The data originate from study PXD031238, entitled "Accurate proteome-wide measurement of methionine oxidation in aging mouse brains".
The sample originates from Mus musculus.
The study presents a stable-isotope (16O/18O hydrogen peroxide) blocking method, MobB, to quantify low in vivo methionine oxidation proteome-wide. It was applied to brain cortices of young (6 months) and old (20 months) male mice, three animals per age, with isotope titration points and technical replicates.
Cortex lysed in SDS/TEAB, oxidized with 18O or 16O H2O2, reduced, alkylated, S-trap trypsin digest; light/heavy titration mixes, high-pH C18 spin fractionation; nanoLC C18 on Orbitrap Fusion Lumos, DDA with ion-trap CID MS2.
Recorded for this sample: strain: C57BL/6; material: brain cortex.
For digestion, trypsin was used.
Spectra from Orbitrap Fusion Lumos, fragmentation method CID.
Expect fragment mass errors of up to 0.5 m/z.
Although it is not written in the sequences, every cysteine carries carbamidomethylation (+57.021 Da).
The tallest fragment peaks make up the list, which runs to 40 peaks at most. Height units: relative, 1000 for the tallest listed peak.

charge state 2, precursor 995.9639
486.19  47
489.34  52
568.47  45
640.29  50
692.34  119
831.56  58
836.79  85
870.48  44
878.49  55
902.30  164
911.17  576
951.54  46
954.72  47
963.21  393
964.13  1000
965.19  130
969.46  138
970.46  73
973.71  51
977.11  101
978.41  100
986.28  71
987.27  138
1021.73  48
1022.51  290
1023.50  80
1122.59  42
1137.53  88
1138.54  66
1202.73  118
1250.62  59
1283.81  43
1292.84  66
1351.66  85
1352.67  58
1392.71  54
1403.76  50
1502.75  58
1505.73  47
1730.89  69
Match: SELFYTLN(deam)GSSVDSQQSK (prob. 0.90)
Mods: deamidation on N8 | Molecular formula: C85H131N21O34 | Calculated monoisotopic mass: 1989.9167 Da | Intensity explained: 29% | Backbone bonds with an ion: 7 of 17 | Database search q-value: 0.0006 | Species: Mus musculus
Assignments:
mz,ion
640.29,b5
692.34,y6
831.56,y15 2+
878.49,y8
951.54,b8-H2O
969.46,b8
970.46,b8 isotope
987.27,parent-H2O 2+
1022.51,y10
1023.50,y10 isotope
1137.53,y11
1138.54,y11 isotope
1250.62,y12
1351.66,y13
1352.67,y13 isotope